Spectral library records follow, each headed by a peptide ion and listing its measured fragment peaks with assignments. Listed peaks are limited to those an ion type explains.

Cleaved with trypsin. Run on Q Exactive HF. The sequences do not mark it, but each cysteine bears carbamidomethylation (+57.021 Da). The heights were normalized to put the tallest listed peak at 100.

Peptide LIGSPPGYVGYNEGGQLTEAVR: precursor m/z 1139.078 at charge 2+
```
155.081(1.9%) "int. PG"
157.097(1.8%) "int. VG"
175.119(10.2%) "y1"
199.180(15.4%) "a2"
227.175(8.7%) "b2"
274.187(2.2%) "y2"
284.196(4.0%) "b3"
318.143(3.9%) "int. PGY"
345.225(9.1%) "y3"
355.198(2.6%) "int. IGSP"
415.198(10.9%) "int. PPGY"
514.268(14.7%) "int. PPGYV"
575.320(8.2%) "y5"
688.401(2.8%) "y6"
785.425(3.7%) "b8"
905.440(3.8%) "y17^2"
930.501(19.5%) "y9"
953.966(100.0%) "y18^2"
1059.541(8.2%) "y10"
1173.582(10.8%) "y11"
1336.648(7.4%) "y12"
1393.666(46.3%) "y13"
1492.741(18.3%) "y14"
1655.784(7.0%) "y15"
1712.823(9.4%) "y16"
1809.868(32.2%) "y17"
1906.932(12.7%) "y18"
```
Conf.: firm

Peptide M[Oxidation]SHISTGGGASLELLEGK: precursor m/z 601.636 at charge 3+
```
171.076(7.9%) "b2-CH4SO"
173.128(95.1%) "int. IS-CO"
201.123(37.7%) "int. IS"
204.134(81.2%) "y2"
215.139(21.1%) "int. LE-CO"
227.175(9.6%) "int. LL"
243.133(43.7%) "int. LE"
315.165(67.3%) "y3-H2O"
330.166(22.2%) "int. SLE"
333.176(86.5%) "y3"
356.216(13.8%) "int. LEL"
372.131(16.0%) "b3"
385.175(13.3%) "b8-H2O^2"
422.682(13.1%) "b9^2"
446.259(46.9%) "y4"
457.219(14.6%) "a4"
485.219(37.6%) "b4"
492.713(20.0%) "b11-H2O^2"
559.343(76.6%) "y5"
670.382(20.4%) "y6-H2O"
688.382(100.0%) "y6"
769.334(14.2%) "b8-H2O"
801.462(17.4%) "y7"
844.346(71.0%) "b9"
888.494(52.2%) "y8"
915.390(21.2%) "b10"
984.405(15.7%) "b11-H2O"
1002.432(14.6%) "b11"
```
Conf.: firm

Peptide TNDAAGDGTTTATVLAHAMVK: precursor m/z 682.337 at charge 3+
```
159.076(15.1%) "int. GT"
187.071(15.9%) "int. DA"
188.103(8.2%) "a2"
198.086(12.5%) "b2-H2O"
199.071(14.9%) "b2-NH3"
209.103(11.0%) "int. AH"
216.097(58.4%) "b2"
230.076(33.5%) "int. ND"
244.092(10.0%) "int. AGD"
246.180(13.1%) "y2"
280.139(7.4%) "int. AHA"
301.112(15.2%) "int. NDA"
313.113(27.0%) "b3-H2O"
314.096(37.4%) "b3-NH3"
322.186(7.0%) "int. LAH"
331.124(100.0%) "b3"
374.166(7.2%) "a4"
377.218(16.7%) "y3"
384.150(22.9%) "b4-H2O"
385.133(23.6%) "b4-NH3"
402.161(28.0%) "b4"
439.212(7.2%) "int. HAMV"
448.257(30.3%) "y4"
455.188(11.9%) "b5-H2O"
473.195(9.1%) "b5"
585.315(46.9%) "y5"
621.849(6.2%) "y12^2"
656.352(41.9%) "y6"
769.438(58.1%) "y7"
786.905(17.0%) "y16^2"
868.502(32.0%) "y8"
969.553(59.8%) "y9"
1040.590(53.2%) "y10"
1141.640(42.2%) "y11"
1242.680(38.6%) "y12"
```
Conf.: firm